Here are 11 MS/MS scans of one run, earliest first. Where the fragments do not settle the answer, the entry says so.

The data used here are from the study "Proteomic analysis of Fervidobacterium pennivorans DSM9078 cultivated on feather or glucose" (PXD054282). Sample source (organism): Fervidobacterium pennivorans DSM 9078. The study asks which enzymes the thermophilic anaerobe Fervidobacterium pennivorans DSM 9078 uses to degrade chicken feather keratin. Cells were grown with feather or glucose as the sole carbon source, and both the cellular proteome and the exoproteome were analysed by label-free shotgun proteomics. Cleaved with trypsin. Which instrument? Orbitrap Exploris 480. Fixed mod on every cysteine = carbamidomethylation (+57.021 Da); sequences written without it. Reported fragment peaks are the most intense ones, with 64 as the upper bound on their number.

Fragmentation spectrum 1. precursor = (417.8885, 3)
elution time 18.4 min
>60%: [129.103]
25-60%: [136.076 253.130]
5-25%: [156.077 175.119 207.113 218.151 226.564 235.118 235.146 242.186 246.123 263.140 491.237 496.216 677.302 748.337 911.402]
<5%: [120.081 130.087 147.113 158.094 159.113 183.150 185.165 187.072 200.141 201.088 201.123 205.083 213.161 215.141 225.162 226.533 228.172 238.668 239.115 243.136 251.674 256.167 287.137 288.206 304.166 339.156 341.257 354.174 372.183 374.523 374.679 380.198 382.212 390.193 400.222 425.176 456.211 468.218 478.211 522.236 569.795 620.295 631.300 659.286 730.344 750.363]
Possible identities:
* LKVYAGETHPH | very high, 99%
PTMs: none
Theoretical neutral mass: 1250.6408 Da
Explained intensity: 40%
Protein: Large ribosomal subunit protein uL13 (rplM, H9U9R4)
Measured neutral mass: 1250.644 Da
Specificity: one end was not made by the enzyme
Peak labels:
| m/z | ion |
|---|---|
| 156.077 | y(1) +H |
| 253.130 | y(2) +P |
| 390.193 | y(3) +H |
| 491.237 | y(4) +T |
| 246.123 | y(4)++ |
| 677.302 | y(6) +GE |
| 339.156 | y(6)++ |
| 748.337 | y(7) +A |
| 374.679 | y(7)++ |
| 911.402 | y(8) +Y |
| 456.211 | y(8)++ |
| 569.795 | y(10)++ +KV |
| 242.186 | b(2) +LK |
| 341.257 | b(3) +V |
| 235.118 | y(2)-H2O |
| 659.286 | y(6)-H2O |
| 225.162 | b(2)-NH3 |
| 136.076 | Imm-Y |

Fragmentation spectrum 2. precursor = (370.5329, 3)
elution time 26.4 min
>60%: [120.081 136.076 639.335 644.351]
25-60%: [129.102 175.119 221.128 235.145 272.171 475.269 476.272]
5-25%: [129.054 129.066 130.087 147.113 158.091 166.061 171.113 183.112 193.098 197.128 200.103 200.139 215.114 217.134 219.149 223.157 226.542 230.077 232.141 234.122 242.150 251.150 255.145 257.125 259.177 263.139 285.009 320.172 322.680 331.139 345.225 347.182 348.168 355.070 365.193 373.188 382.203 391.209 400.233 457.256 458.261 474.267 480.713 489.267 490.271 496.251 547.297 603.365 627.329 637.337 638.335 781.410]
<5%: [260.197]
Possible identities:
* TNLHPFQPR | very high, 99%
PTMs: none
Theoretical neutral mass: 1108.5778 Da
Explained intensity: 28%
Protein: Probable glycine dehydrogenase (decarboxylating) subunit 2 (gcvPB, H9UCE6)
Measured neutral mass: 1108.577 Da
Specificity: one end was not made by the enzyme
Peak labels:
| m/z | ion |
|---|---|
| 175.119 | y(1) +R |
| 272.171 | y(2) +P |
| 400.233 | y(3) +Q |
| 547.297 | y(4) +F |
| 644.351 | y(5) +P |
| 322.680 | y(5)++ |
| 781.410 | y(6) +H |
| 391.209 | y(6)++ |
| 158.091 | y(1)-NH3 |
| 255.145 | y(2)-NH3 |
| 627.329 | y(5)-NH3 |
| 365.193 | int NLH |
| 373.188 | int PFQ |
| 120.081 | Imm-F |

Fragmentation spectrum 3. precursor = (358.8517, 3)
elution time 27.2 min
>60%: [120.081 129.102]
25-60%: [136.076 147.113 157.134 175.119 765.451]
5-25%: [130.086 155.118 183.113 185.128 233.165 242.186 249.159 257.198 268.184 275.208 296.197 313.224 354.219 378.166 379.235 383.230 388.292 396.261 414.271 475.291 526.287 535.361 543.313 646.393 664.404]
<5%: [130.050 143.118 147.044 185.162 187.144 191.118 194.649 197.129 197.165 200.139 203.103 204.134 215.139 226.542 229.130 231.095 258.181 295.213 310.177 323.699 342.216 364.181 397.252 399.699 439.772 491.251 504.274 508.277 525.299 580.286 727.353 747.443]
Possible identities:
* YLAFNM(diox)RK | low, 45%
* something unlisted | low, 55%
Measured neutral mass: 1073.533 Da
Peak labels:
| m/z | ion |
|---|---|
| 147.113 | y(1) +K |
| 580.286 | y(4) +NM(diox)R |
| 727.353 | y(5) +F |
| 364.181 | y(5)++ |
| 399.699 | y(6)++ +A |
| 129.102 | y(1)-H2O |
| 130.086 | y(1)-NH3 |
| 249.159 | a(2) |
| 120.081 | Imm-F |
| 136.076 | Imm-Y |

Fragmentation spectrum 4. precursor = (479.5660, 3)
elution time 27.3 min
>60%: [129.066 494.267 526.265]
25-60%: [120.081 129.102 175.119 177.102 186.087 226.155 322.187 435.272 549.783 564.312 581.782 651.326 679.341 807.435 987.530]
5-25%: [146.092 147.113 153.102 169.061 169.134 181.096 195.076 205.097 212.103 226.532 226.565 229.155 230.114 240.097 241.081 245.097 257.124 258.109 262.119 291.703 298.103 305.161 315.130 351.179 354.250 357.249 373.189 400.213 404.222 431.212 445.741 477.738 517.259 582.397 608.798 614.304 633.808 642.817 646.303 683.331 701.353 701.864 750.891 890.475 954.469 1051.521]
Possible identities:
* AGQEPM(ox)KDEIFR | very high, 99%
PTMs: oxidation on M6
Theoretical neutral mass: 1435.6766 Da
Explained intensity: 60%
Protein: Serine-pyruvate aminotransferase/archaeal aspartate aminotransferase (Ferpe_0342, H9UAE0)
Measured neutral mass: 1435.676 Da
Specificity: one end was not made by the enzyme
Peak labels:
| m/z | ion |
|---|---|
| 175.119 | y(1) +R |
| 322.187 | y(2) +F |
| 435.272 | y(3) +I |
| 564.312 | y(4) +E |
| 679.341 | y(5) +D |
| 807.435 | y(6) +K |
| 404.222 | y(6)++ |
| 954.469 | y(7) +M(ox) |
| 477.738 | y(7)++ |
| 1051.521 | y(8) +P |
| 526.265 | y(8)++ |
| 683.331 | y(11)++ +GQE |
| 129.066 | b(2) +AG |
| 257.124 | b(3) +Q |
| 305.161 | y(2)-NH3 |
| 890.475 | y(7)-CH4SO |
| 445.741 | y(7)-CH4SO++ |
| 987.530 | y(8)-CH4SO |
| 494.267 | y(8)-CH4SO++ |
| 517.259 | y(8)-H2O++ |
| 581.782 | y(9)-H2O++ |
| 646.303 | y(10)-NH3++ |
| 651.326 | y(11)-CH4SO++ |
| 240.097 | b(3)-NH3 |
| 186.087 | int GQ |
| 230.114 | int QE-CO |
| 245.097 | int PM(ox) |
| 258.109 | int QE |
| 315.130 | int GQE |
| 373.189 | int PM(ox)K |
| 120.081 | Imm-F |

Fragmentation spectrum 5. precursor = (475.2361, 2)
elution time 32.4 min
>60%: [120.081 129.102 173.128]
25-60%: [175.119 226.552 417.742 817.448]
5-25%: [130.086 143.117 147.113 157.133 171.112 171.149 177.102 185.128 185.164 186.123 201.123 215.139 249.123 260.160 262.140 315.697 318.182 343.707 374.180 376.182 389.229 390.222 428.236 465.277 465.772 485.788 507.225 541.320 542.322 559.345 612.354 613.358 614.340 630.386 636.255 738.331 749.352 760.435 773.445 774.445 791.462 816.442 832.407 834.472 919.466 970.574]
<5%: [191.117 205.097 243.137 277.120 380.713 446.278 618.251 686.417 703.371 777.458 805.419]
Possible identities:
* TVLEMGGKD | high, 90%
PTMs: none
Theoretical neutral mass: 948.4586 Da
Explained intensity: 17%
Protein: L-glutamate gamma-semialdehyde dehydrogenase (Ferpe_1995, H9UEV0)
Measured neutral mass: 948.458 Da
Specificity: one end was not made by the enzyme
Peak labels:
| m/z | ion |
|---|---|
| 262.140 | y(2) +KD |
| 376.182 | y(4) +GG |
| 507.225 | y(5) +M |
| 636.255 | y(6) +E |
| 749.352 | y(7) +L |
| 201.123 | b(2) +TV |
| 816.442 | b(8) |
| 618.251 | y(6)-H2O |
| 173.128 | a(2) |

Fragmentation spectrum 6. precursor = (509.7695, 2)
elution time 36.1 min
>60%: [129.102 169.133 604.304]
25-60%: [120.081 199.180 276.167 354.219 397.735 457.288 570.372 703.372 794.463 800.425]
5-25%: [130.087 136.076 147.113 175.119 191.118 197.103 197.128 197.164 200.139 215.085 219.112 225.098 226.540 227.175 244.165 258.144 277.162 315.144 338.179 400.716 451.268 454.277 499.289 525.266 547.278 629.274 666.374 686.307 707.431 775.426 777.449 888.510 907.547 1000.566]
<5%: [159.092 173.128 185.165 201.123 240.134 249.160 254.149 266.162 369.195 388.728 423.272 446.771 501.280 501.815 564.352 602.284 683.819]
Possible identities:
* FAPVGGVDTR | very high, 99%
PTMs: none
Theoretical neutral mass: 1017.5243 Da
Explained intensity: 31%
Protein: Peptidase family protein (Ferpe_1344, H9UD28)
Measured neutral mass: 1017.524 Da
Specificity: one end was not made by the enzyme
Peak labels:
| m/z | ion |
|---|---|
| 175.119 | y(1) +R |
| 276.167 | y(2) +T |
| 547.278 | y(5) +GVD |
| 604.304 | y(6) +G |
| 703.372 | y(7) +V |
| 800.425 | y(8) +P |
| 400.716 | y(8)++ |
| 219.112 | b(2) +FA |
| 191.118 | a(2) |
| 254.149 | int PVG |
| 525.266 | int PVGGVD |
| 120.081 | Imm-F |

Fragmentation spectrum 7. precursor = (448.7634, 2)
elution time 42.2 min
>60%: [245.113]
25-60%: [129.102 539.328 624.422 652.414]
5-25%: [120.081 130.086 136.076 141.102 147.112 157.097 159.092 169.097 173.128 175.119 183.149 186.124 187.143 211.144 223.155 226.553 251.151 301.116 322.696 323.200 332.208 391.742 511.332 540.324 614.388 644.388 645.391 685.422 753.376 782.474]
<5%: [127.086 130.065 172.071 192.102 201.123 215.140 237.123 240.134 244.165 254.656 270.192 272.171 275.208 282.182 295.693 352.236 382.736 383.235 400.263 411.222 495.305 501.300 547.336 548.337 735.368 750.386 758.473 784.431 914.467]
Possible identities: no confident match
Measured neutral mass: 895.512 Da

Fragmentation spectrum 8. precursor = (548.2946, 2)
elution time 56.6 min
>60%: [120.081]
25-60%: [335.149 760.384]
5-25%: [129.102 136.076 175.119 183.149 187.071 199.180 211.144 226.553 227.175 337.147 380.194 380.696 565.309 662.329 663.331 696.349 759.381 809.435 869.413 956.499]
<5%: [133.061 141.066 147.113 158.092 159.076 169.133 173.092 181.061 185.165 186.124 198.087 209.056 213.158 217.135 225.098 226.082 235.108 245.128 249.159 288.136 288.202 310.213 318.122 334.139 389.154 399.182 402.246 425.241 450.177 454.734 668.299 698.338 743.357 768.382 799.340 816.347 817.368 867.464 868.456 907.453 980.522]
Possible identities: no reliable match
Measured neutral mass: 1094.575 Da

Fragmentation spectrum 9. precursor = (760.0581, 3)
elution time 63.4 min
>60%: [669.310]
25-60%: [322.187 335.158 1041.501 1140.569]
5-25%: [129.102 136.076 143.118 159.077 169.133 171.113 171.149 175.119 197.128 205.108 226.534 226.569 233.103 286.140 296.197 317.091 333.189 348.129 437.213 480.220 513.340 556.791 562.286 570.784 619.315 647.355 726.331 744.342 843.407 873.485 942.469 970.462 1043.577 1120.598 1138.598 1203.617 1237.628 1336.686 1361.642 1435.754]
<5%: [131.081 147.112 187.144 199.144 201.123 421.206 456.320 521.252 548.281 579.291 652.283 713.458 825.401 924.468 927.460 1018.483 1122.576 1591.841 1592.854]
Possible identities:
* VADYLVEHNVPVVVGPH(ox)DFR | low, 50%
* VADYLVEHNVPVVVGP(ox)HDFR | very low, 20%
* something unlisted | very low, 30%
Positional isomers that this scan does not fully resolve.
Measured neutral mass: 2277.152 Da
Peak labels for the leading candidate:
| m/z | ion |
|---|---|
| 175.119 | y(1) +R |
| 322.187 | y(2) +F |
| 437.213 | y(3) +D |
| 744.342 | y(6) +GPH(ox) |
| 843.407 | y(7) +V |
| 942.469 | y(8) +V |
| 1138.598 | y(10) +PV |
| 171.113 | b(2) +VA |
| 286.140 | b(3) +D |
| 562.286 | b(5) +YL |
| 927.460 | b(8) +VEH |
| 1041.501 | b(9) +N |
| 521.252 | b(9)++ |
| 1140.569 | b(10) +V |
| 570.784 | b(10)++ |
| 1237.628 | b(11) +P |
| 619.315 | b(11)++ |
| 1336.686 | b(12) +V |
| 1435.754 | b(13) +V |
| 1591.841 | b(15) +VG |
| 669.310 | y(5)-H2O |
| 335.158 | y(5)-H2O++ |
| 726.331 | y(6)-H2O |
| 825.401 | y(7)-H2O |
| 924.468 | y(8)-H2O |
| 1120.598 | y(10)-H2O |
| 143.118 | a(2) |
| 169.133 | int VP-CO |
| 171.149 | int VV-CO |
| 197.128 | int VP |
| 199.144 | int VV |
| 296.197 | int VPV |
| 480.220 | int VEHN |
| 136.076 | Imm-Y |
| 1592.854 | b(15) iso1 |

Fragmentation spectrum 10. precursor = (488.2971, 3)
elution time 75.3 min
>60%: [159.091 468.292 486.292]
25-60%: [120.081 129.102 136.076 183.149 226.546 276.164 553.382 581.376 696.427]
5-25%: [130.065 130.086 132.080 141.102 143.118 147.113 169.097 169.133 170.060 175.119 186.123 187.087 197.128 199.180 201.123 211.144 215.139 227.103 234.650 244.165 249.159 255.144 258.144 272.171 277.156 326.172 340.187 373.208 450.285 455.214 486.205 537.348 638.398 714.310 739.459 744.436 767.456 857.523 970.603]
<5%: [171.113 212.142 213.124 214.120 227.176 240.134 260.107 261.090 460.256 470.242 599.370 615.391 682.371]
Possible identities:
* RPITIWPIPIEK | very high, 99%
PTMs: none
Theoretical neutral mass: 1461.8708 Da
Explained intensity: 48%
Protein: 2-oxoacid:ferredoxin oxidoreductase, alpha subunit (Ferpe_1631, H9UDU7)
Measured neutral mass: 1461.869 Da
Specificity: one end was not made by the enzyme
Peak labels:
| m/z | ion |
|---|---|
| 147.113 | y(1) +K |
| 486.292 | y(4) +PIE |
| 599.370 | y(5) +I |
| 696.427 | y(6) +P |
| 468.292 | b(4) |
| 234.650 | b(4)++ |
| 581.376 | b(5) +I |
| 767.456 | b(6) +W |
| 129.102 | y(1)-H2O |
| 130.086 | y(1)-NH3 |
| 258.144 | y(2)-H2O |
| 175.119 | b(3)-H2O++ |
| 450.285 | b(4)-H2O |
| 553.382 | a(5) |
| 739.459 | a(6) |
| 340.187 | int PIE |
| 159.091 | Imm-W |

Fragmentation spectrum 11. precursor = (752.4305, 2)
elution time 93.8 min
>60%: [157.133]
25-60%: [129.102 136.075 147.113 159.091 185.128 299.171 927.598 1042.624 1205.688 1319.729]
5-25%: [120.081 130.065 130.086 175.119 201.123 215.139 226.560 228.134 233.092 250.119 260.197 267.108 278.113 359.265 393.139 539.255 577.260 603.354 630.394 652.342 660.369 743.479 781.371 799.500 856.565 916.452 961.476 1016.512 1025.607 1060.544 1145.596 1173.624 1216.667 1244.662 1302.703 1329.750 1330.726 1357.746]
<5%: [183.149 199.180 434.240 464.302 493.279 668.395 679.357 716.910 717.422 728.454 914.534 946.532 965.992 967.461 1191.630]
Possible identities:
* AINYDALIRDVLK | very high, 99%
PTMs: none
Theoretical neutral mass: 1502.8457 Da
Explained intensity: 73%
Protein: ABC-type dipeptide transport system, periplasmic component (Ferpe_0761, H9UBI5)
Measured neutral mass: 1502.846 Da
Specificity: one end was not made by the enzyme
Peak labels:
| m/z | ion |
|---|---|
| 147.113 | y(1) +K |
| 260.197 | y(2) +L |
| 359.265 | y(3) +V |
| 630.394 | y(5) +RD |
| 743.479 | y(6) +I |
| 856.565 | y(7) +L |
| 927.598 | y(8) +A |
| 464.302 | y(8)++ |
| 1042.624 | y(9) +D |
| 1205.688 | y(10) +Y |
| 1319.729 | y(11) +N |
| 660.369 | y(11)++ |
| 716.910 | y(12)++ +I |
| 185.128 | b(2) +AI |
| 299.171 | b(3) +N |
| 577.260 | b(5) +YD |
| 1145.596 | b(10) |
| 1244.662 | b(11) +V |
| 1357.746 | b(12) +L |
| 129.102 | y(1)-H2O |
| 130.086 | y(1)-NH3 |
| 1025.607 | y(9)-NH3 |
| 1302.703 | y(11)-NH3 |
| 157.133 | a(2) |
| 1216.667 | a(11) |
| 1329.750 | a(12) |
| 228.134 | int IN |
| 250.119 | int NY-CO |
| 278.113 | int NY |
| 393.139 | int NYD |
| 136.075 | Imm-Y |